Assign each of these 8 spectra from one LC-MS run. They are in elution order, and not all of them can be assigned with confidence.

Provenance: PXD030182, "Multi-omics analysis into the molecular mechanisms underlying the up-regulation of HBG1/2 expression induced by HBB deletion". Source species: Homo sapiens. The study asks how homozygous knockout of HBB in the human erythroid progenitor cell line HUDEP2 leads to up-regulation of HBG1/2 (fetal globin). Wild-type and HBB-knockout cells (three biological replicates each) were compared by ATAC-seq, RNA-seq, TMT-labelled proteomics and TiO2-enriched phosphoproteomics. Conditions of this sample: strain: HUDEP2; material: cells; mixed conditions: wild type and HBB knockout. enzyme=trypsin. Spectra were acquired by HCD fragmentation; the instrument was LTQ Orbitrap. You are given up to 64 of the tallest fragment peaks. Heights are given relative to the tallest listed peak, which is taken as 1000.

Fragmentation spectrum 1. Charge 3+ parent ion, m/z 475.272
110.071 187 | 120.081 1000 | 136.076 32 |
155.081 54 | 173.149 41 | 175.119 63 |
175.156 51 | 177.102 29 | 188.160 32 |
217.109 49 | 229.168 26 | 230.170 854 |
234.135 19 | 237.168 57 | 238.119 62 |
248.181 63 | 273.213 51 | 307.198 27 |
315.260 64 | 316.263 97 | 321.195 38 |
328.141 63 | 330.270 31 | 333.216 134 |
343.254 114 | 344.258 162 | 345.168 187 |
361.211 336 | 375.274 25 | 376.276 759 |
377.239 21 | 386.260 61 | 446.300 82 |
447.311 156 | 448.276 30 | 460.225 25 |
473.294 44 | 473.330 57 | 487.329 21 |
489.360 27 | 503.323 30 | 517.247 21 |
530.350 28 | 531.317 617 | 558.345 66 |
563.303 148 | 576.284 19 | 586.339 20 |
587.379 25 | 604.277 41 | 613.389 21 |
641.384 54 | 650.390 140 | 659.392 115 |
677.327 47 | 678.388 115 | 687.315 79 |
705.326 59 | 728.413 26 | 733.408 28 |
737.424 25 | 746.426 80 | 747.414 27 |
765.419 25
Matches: {"(+229.16)-MIGFSET(-18.01)AK(+229.16)": "medium", "(+229.16)-MIGFSE(-18.01)TAK(+229.16)": "very low"}
Neutral mass: 1422.794 Da
Fragment ions for the leading candidate: [(376.276, "y1"), (447.311, "y2"), (530.350, "y3"), (659.392, "y4"), (746.426, "y5"), (361.211, "b1"), (531.317, "b3"), (678.388, "b4"), (765.419, "b5"), (641.384, "y4-18"), (321.195, "y4-18(2+)"), (728.413, "y5-18"), (333.216, "a1"), (446.300, "a2"), (503.323, "a3"), (650.390, "a4"), (737.424, "a5"), (155.081, "internal T(-18.01)A"), (120.081, "Imm-F"), (230.170, "intact tag")]

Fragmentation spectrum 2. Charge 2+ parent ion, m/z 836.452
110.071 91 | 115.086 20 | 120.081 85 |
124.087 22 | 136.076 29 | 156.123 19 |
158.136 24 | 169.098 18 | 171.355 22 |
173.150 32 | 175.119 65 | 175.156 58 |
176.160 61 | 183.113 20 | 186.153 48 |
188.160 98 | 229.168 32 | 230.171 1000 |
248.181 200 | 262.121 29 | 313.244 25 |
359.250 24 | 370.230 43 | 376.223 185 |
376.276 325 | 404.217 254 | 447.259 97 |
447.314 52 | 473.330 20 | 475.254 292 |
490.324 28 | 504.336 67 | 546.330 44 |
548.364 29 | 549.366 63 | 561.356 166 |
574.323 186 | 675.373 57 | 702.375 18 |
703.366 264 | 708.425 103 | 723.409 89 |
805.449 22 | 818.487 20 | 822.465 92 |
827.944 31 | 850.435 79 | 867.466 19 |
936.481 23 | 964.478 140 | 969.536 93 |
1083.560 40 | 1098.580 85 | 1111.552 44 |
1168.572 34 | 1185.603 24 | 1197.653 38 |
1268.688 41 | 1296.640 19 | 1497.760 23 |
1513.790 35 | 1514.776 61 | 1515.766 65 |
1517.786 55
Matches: {"[+229.1629]-C[+71.0371]AVEFNFGQK[+229.1629]": "fairly high"}
Neutral mass: 1670.889 Da
Fragment ions: [(376.276, "y1"), (504.336, "y2"), (561.356, "y3"), (708.425, "y4"), (822.465, "y5"), (969.536, "y6"), (1098.580, "y7"), (1197.653, "y8"), (1268.688, "y9"), (404.217, "b1"), (475.254, "b2"), (574.323, "b3"), (703.366, "b4"), (850.435, "b5"), (964.478, "b6"), (1111.552, "b7"), (1168.572, "b8"), (359.250, "y1-17"), (805.449, "y5-17"), (376.223, "a1"), (447.259, "a2"), (546.330, "a3"), (675.373, "a4"), (936.481, "a6"), (827.944, "precursor-17(2+)"), (262.121, "internal FN"), (120.081, "Imm-F"), (230.171, "intact tag")]

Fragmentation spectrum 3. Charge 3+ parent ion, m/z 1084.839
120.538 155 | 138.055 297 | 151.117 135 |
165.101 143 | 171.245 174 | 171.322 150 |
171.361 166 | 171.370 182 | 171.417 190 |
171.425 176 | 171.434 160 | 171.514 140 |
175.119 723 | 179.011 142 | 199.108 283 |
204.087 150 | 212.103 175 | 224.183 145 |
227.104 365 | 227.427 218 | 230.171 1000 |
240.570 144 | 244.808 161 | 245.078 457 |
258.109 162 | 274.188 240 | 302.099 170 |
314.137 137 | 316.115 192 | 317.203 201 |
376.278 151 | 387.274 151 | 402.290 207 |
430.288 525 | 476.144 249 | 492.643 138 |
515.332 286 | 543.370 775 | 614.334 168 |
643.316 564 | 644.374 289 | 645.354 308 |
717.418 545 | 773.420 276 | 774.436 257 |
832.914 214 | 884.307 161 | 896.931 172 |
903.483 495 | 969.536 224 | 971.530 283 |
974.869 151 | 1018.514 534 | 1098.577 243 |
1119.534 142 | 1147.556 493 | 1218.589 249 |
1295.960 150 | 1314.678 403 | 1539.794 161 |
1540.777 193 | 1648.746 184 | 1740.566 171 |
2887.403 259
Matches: {"[+229.1629]-SLLC[+71.0371]GEDEAADENPESQEM[+15.9949]LEEQLVR isolated at M+2": "fairly high"}
Neutral mass: 3251.495 Da (M+2 peak)
Fragment ions: [(175.119, "y1"), (274.188, "y2"), (387.274, "y3"), (515.332, "y4"), (644.374, "y5"), (773.420, "y6"), (317.203, "b1"), (430.288, "b2"), (543.370, "b3"), (717.418, "b4"), (774.436, "b5"), (903.483, "b6"), (1018.514, "b7"), (1147.556, "b8"), (1218.589, "b9"), (969.536, "y8-64"), (1098.577, "y9-64"), (402.290, "a2"), (258.109, "internal AAD"), (302.099, "internal GED"), (314.137, "internal PES"), (316.115, "internal DEA"), (476.144, "internal C[+71.0371]GED"), (230.171, "intact tag")]

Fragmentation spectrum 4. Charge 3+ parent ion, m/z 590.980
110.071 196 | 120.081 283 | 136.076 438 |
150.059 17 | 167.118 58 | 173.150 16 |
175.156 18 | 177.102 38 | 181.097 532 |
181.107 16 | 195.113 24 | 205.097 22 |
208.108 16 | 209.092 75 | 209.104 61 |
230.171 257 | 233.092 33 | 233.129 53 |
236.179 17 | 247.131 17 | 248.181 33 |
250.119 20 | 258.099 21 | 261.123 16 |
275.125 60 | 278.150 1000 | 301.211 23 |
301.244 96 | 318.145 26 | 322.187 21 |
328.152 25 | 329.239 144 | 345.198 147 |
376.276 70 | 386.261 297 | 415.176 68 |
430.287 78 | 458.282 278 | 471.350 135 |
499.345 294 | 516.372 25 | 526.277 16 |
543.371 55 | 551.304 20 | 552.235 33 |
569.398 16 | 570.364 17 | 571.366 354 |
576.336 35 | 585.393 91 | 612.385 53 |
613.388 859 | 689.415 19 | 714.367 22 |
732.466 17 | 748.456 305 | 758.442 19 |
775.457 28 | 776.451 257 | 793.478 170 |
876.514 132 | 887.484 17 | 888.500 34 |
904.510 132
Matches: {"(+229.16)-DLLPYGFAIHHAGM": "medium"}
Neutral mass: 1769.918 Da
Fragment ions: [(150.059, "y1"), (415.176, "y4"), (552.235, "y5"), (345.198, "b1"), (458.282, "b2"), (571.366, "b3"), (888.500, "b6"), (430.287, "a2"), (543.371, "a3"), (318.145, "internal PYG"), (322.187, "internal AIH"), (110.071, "Imm-H"), (120.081, "Imm-F"), (136.076, "Imm-Y"), (230.171, "intact tag")]

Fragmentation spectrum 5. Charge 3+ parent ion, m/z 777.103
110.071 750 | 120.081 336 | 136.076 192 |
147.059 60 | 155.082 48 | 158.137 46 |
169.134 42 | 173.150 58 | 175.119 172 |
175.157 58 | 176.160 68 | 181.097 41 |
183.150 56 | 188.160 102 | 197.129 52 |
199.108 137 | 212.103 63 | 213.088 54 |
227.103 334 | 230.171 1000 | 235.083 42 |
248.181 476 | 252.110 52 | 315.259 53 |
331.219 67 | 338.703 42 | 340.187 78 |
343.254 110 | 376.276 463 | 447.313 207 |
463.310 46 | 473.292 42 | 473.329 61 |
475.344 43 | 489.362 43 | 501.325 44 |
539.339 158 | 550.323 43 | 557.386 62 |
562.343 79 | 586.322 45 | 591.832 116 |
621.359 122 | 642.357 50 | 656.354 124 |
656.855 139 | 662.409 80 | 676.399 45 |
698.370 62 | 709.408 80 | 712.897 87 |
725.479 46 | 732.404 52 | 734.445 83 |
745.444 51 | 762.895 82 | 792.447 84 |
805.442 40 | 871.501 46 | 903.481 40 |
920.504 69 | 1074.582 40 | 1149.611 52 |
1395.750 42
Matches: {"(+229.16)-K(+229.16)FSTMEELVEHYK(+229.16) isolated at M+1": "high"}
Modified residues: a TMT 6/10/11-plex tag on the N-terminus, a TMT 6/10/11-plex tag on K1 and a TMT 6/10/11-plex tag on K13
Molecular formula: C98[13C]12H173N20[15N]3O29S
Calculated monoisotopic mass: 2327.2804 Da
Intensity explained: 46%
Cleavages seen: 7 of 12
Neutral mass: 2328.287 Da (M+1 peak)
Fragment ions: [(376.276, "y1"), (539.339, "y2"), (676.399, "y3"), (338.703, "y3(2+)"), (805.442, "y4"), (591.832, "b6(2+)"), (656.354, "b7(2+)"), (712.897, "b8(2+)"), (110.071, "Imm-H"), (120.081, "Imm-F"), (136.076, "Imm-Y"), (230.171, "intact tag"), (656.855, "b7(2+) isotope")]

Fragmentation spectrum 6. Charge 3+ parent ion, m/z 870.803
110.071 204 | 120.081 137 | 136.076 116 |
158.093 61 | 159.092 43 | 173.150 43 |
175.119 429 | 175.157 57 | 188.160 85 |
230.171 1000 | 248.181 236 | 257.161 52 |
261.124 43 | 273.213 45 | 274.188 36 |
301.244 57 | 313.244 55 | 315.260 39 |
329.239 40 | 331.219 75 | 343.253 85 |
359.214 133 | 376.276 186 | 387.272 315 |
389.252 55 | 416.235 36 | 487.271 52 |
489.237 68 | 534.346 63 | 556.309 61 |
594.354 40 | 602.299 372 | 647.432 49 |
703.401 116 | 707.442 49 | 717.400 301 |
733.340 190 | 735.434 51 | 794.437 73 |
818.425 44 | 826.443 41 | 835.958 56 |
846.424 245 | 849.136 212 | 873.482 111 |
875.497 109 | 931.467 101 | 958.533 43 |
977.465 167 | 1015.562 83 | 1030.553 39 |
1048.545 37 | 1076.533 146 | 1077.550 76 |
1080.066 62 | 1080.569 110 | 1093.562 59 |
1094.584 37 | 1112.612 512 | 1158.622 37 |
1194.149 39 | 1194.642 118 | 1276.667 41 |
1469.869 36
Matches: {"(+229.16)-EGADMLMVK(+229.16)PGM(+15.99)PYLDIVR isolated at M+1": "high"}
Modified residues: a TMT 6/10/11-plex tag on the N-terminus, a TMT 6/10/11-plex tag on K9 and oxidation on M12
Molecular formula: C110[13C]8H195N25[15N]2O32S3
Calculated monoisotopic mass: 2608.3833 Da
Intensity explained: 66%
Cleavages seen: 14 of 18
Neutral mass: 2609.387 Da (M+1 peak)
Fragment ions: [(175.119, "y1"), (274.188, "y2"), (387.272, "y3"), (875.497, "y7"), (359.214, "b1"), (416.235, "b2"), (487.271, "b3"), (602.299, "b4"), (733.340, "b5"), (846.424, "b6"), (977.465, "b7"), (1076.533, "b8"), (717.400, "b9(2+)"), (794.437, "b11(2+)"), (158.093, "y1-17"), (257.161, "y2-17"), (958.533, "y8-64"), (1015.562, "y9-64"), (1112.612, "y10-64"), (1469.869, "y11-64"), (873.482, "y13-18(2+)"), (331.219, "a1"), (818.425, "a6"), (1048.545, "a8"), (849.136, "precursor-64(3+)"), (489.237, "internal PYLD"), (136.076, "Imm-Y"), (230.171, "intact tag")]

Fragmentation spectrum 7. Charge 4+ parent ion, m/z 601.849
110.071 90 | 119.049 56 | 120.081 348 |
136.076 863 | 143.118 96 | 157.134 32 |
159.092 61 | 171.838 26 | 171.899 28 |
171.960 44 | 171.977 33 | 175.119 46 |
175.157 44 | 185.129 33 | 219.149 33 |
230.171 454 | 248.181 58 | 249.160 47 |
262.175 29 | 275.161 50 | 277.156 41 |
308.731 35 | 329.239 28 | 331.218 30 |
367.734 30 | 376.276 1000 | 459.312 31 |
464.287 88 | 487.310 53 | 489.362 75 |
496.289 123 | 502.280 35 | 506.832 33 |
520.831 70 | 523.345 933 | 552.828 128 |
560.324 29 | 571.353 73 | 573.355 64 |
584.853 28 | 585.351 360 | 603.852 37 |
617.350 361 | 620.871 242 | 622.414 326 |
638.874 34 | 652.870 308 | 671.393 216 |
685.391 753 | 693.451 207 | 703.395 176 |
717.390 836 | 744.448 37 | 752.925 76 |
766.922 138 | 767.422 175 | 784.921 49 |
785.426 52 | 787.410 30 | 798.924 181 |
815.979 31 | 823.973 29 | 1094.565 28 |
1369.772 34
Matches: {"(+229.16)-M(+15.99)K(+229.16)QELEAEYLAVFK(+229.16) isolated at M+2": "high"}
Modified residues: a TMT 6/10/11-plex tag on the N-terminus, oxidation on M1, a TMT 6/10/11-plex tag on K2 and a TMT 6/10/11-plex tag on K14
Molecular formula: C102[13C]12H183N20[15N]3O30S
Calculated monoisotopic mass: 2401.3536 Da
Intensity explained: 66%
Cleavages seen: 11 of 13
Neutral mass: 2403.367 Da (M+2 peak)
Fragment ions: [(376.276, "y1"), (523.345, "y2"), (262.175, "y2(2+)"), (622.414, "y3"), (693.451, "y4"), (585.351, "y8(2+)"), (367.734, "b2(2+)"), (496.289, "b4(2+)"), (552.828, "b5(2+)"), (617.350, "b6(2+)"), (652.870, "b7(2+)"), (717.390, "b8(2+)"), (798.924, "b9(2+)"), (1369.772, "b8-64"), (157.134, "internal LA-28"), (185.129, "internal LA"), (249.160, "internal YL-28"), (277.156, "internal YL"), (120.081, "Imm-F"), (136.076, "Imm-Y"), (230.171, "intact tag")]

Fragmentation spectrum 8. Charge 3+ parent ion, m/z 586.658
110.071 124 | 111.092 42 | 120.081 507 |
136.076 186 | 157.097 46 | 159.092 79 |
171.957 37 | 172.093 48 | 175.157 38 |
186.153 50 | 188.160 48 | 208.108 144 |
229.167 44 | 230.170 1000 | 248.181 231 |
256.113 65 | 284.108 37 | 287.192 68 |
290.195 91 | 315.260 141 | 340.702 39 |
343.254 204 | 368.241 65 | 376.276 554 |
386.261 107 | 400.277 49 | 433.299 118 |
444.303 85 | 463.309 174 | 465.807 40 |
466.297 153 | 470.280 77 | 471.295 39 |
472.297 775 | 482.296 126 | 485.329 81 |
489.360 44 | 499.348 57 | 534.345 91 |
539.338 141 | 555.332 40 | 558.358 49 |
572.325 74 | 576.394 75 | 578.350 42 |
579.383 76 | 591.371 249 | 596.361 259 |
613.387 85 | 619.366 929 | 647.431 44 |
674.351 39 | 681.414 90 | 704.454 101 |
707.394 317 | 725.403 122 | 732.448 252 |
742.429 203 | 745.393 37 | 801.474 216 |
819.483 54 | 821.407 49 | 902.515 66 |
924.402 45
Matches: {"(+229.16)-IEFIST(-18.01)MEGYK(+229.16)": "medium", "(+229.16)-IEFIS(-18.01)TMEGYK(+229.16)": "very low"}
Neutral mass: 1756.952 Da
Fragment ions for the leading candidate: [(376.276, "y1"), (539.338, "y2"), (596.361, "y3"), (725.403, "y4"), (343.254, "b1"), (472.297, "b2"), (619.366, "b3"), (732.448, "b4"), (819.483, "b5"), (902.515, "b6"), (578.350, "y3-18"), (707.394, "y4-18"), (801.474, "b5-18"), (315.260, "a1"), (444.303, "a2"), (591.371, "a3"), (704.454, "a4"), (120.081, "Imm-F"), (136.076, "Imm-Y"), (230.170, "intact tag")]